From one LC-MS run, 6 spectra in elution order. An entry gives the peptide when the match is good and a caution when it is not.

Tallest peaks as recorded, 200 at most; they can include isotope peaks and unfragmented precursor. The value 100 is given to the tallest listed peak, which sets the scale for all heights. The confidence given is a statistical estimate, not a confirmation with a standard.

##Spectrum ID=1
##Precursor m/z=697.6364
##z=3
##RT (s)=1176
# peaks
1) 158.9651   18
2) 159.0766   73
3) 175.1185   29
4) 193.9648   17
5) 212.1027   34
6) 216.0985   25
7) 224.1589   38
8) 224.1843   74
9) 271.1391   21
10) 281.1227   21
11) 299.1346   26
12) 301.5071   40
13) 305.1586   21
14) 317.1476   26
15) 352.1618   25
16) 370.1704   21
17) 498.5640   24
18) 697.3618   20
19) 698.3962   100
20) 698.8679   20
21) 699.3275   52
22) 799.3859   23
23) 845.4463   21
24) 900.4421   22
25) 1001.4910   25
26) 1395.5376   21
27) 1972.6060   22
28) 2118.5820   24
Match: no peptide assigned

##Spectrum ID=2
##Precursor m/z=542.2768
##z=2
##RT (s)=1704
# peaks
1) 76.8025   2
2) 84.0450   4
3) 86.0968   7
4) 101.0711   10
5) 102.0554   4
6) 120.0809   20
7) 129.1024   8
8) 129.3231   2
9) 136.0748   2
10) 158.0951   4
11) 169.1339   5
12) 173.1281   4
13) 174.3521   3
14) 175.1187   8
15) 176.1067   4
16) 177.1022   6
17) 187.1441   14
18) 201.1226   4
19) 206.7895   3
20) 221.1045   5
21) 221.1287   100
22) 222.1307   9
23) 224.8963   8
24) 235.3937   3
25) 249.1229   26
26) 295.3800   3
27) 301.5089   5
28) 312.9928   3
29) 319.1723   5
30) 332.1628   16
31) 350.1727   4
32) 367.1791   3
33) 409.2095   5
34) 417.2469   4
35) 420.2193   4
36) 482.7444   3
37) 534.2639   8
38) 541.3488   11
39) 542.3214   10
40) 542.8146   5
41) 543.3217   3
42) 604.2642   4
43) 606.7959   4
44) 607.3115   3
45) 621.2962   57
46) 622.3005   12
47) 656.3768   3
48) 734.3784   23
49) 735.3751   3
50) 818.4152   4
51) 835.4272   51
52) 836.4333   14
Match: no reliable match

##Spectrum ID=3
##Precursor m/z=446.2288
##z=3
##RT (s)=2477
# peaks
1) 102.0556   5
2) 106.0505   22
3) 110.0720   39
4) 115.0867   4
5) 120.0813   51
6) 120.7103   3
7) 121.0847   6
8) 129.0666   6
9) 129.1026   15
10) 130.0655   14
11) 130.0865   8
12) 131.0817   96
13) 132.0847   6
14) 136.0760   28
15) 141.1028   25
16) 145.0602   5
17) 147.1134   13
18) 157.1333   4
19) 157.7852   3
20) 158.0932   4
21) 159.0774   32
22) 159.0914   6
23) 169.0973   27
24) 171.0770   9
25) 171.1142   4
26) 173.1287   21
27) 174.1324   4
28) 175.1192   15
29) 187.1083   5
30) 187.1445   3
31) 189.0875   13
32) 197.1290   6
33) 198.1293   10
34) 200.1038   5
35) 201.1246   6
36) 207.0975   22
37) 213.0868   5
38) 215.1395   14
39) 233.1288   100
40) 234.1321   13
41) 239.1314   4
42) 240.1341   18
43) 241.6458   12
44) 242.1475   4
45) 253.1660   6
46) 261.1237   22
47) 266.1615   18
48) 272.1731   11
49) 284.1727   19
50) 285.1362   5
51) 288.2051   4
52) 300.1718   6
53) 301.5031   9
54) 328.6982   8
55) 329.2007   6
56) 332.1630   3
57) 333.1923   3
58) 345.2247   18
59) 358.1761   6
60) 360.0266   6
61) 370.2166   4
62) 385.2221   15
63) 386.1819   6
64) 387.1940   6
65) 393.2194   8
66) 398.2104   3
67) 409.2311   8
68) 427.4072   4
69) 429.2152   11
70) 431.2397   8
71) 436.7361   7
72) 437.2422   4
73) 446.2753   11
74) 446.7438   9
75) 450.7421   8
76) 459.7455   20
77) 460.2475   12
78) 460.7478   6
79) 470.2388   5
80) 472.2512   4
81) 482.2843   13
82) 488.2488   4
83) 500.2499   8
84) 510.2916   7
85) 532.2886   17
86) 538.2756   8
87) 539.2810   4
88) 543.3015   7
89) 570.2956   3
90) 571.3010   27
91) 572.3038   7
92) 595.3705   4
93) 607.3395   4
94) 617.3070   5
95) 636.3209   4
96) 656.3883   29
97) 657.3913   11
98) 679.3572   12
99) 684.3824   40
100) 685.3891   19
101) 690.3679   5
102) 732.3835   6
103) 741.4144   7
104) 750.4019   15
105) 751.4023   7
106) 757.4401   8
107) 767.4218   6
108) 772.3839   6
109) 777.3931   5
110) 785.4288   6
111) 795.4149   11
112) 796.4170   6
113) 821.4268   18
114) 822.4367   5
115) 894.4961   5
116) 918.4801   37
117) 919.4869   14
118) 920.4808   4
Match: no peptide assigned

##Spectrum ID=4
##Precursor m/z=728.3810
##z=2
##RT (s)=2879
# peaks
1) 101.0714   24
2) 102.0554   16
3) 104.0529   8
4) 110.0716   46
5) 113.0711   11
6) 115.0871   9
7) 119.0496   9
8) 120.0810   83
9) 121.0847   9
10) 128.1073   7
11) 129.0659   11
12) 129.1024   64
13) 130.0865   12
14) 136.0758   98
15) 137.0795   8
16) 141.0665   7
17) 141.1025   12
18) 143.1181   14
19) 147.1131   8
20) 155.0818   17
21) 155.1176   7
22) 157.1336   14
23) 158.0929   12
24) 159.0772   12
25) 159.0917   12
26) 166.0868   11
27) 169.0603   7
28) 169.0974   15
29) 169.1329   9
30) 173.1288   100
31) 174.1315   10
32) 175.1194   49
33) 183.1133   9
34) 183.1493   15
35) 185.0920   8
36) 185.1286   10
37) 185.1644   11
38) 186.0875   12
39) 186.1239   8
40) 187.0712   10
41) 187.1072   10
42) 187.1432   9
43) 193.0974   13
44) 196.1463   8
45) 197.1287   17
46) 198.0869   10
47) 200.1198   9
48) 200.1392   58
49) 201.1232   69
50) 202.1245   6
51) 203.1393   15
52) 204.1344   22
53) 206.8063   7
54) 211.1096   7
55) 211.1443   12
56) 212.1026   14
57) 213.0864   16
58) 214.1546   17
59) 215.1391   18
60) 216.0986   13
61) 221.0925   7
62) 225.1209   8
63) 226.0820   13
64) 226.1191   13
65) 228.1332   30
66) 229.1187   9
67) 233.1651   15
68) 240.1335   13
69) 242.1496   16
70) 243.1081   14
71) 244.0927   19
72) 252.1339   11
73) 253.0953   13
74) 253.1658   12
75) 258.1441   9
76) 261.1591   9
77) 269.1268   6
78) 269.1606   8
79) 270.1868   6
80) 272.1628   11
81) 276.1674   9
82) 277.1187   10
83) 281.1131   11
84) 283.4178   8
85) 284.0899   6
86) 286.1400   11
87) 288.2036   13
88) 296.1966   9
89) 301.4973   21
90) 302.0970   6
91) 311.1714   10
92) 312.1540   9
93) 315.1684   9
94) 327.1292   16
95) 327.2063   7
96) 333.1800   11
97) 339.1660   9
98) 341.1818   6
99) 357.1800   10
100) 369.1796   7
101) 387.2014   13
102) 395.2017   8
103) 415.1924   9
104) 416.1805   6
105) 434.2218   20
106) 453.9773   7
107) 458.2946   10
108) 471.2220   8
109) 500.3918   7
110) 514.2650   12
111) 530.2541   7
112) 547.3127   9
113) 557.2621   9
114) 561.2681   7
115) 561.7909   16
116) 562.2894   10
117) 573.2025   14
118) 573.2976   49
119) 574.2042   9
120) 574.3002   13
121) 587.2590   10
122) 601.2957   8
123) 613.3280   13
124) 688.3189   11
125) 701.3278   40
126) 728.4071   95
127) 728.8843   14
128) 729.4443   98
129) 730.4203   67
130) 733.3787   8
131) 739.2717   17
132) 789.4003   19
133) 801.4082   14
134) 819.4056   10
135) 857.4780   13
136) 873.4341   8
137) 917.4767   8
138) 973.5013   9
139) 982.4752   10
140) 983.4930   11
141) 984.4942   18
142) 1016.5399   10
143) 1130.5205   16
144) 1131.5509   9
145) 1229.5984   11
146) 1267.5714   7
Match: unassigned

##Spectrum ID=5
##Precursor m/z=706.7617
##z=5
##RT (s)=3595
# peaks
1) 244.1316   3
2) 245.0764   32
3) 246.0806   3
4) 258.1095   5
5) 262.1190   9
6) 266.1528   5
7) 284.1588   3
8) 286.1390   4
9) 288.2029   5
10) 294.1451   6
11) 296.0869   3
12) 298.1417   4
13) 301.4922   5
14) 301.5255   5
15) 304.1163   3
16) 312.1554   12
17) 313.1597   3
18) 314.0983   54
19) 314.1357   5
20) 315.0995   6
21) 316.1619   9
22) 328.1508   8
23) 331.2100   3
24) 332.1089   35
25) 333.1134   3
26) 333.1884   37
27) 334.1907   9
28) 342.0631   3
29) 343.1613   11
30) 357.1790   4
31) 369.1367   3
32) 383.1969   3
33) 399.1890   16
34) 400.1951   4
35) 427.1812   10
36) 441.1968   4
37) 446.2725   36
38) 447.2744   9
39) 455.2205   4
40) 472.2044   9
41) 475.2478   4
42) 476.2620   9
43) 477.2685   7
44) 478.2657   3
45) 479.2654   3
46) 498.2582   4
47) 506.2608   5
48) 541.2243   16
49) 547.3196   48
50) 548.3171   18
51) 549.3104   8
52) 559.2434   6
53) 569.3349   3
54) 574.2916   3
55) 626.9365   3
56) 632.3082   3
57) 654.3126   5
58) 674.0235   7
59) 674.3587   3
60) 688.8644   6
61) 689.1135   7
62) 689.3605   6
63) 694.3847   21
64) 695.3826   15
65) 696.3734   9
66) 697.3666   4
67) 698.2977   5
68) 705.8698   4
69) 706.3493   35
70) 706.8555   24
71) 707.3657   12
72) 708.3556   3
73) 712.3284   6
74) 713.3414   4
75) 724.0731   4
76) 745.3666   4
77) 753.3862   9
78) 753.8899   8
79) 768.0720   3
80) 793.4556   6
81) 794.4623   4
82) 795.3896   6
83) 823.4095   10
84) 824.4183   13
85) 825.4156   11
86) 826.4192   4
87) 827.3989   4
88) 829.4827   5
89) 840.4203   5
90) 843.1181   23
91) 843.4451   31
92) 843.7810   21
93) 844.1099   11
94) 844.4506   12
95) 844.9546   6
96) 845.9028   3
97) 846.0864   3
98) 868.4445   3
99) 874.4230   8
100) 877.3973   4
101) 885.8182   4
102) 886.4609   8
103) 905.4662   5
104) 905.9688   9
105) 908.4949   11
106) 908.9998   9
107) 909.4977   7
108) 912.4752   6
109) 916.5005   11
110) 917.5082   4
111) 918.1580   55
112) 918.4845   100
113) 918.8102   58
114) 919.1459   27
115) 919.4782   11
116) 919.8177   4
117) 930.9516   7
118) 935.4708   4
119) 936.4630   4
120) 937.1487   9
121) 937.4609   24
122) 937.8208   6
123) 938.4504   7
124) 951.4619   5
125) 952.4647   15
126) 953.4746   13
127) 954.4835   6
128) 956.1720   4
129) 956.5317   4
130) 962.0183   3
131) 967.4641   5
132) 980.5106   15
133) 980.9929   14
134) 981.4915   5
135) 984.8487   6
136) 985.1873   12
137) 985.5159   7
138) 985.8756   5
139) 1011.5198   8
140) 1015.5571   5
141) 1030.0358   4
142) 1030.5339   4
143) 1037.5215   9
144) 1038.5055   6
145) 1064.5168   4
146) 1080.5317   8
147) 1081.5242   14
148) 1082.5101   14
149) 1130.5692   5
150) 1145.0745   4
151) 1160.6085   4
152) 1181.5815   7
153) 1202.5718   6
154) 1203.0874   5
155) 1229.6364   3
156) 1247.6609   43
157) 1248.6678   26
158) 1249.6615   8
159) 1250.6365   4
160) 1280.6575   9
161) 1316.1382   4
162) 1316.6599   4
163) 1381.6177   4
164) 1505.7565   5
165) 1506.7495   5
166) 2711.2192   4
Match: unknown

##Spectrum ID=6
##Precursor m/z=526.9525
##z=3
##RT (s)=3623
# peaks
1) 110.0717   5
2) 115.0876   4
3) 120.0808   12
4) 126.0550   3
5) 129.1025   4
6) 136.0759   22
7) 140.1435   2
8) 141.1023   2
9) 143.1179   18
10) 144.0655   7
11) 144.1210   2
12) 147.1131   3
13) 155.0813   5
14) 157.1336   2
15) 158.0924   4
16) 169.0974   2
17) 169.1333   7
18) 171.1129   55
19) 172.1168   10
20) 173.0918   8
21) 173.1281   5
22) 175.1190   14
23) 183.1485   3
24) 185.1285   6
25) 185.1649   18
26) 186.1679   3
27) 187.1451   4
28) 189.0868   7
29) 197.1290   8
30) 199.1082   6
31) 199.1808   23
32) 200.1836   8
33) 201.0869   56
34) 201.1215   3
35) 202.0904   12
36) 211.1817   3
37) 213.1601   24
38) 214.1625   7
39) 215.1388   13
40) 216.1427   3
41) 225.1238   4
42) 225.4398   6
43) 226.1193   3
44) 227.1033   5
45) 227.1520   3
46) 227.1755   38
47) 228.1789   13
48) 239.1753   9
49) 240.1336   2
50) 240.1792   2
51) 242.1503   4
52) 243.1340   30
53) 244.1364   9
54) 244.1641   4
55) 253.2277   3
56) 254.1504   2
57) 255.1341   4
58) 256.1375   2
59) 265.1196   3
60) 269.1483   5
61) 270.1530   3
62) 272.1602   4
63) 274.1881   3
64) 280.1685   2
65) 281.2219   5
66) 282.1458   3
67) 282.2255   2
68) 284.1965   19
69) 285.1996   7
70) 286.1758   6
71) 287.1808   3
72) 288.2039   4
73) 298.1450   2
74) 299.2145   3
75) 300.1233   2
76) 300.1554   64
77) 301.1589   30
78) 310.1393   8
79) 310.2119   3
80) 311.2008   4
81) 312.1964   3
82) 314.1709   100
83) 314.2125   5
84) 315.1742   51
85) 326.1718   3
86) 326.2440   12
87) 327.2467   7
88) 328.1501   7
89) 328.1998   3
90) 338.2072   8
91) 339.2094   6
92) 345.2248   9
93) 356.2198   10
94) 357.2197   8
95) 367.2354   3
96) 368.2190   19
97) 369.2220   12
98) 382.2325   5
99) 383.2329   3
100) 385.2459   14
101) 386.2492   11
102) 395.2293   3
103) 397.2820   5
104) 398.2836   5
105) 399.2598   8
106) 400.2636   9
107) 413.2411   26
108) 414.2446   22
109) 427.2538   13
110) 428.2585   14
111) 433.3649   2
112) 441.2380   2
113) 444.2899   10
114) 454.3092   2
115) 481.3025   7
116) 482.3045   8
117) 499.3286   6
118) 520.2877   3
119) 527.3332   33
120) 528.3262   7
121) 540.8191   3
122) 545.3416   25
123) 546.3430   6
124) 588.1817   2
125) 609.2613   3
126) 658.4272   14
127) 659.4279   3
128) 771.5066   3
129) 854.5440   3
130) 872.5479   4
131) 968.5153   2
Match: DTYTPETLLTVAVR (confidence 90%)
Error: +3.5 ppm
Interpreted peaks: 175.12 y1; 274.19 y2; 345.22 y3; 444.29 y4; 545.34 y5; 658.43 y6; 771.51 y7; 872.55 y8; 158.09 y1-NH3; 328.20 y3-NH3; 854.54 y8-H2O; 540.82 y10-H2O²⁺; 189.09 a2; 136.08 imm Y; 546.34 y5 13C; 659.43 y6 13C

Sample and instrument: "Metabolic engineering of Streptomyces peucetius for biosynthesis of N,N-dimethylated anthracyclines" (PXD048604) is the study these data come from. Sample: Streptomyces peucetius subsp. caesius. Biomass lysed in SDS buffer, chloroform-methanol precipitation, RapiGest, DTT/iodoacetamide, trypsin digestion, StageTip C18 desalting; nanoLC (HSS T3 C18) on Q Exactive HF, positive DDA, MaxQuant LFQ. The peptides result from digestion with trypsin. Spectra were acquired by HCD fragmentation; the instrument was Q Exactive HF.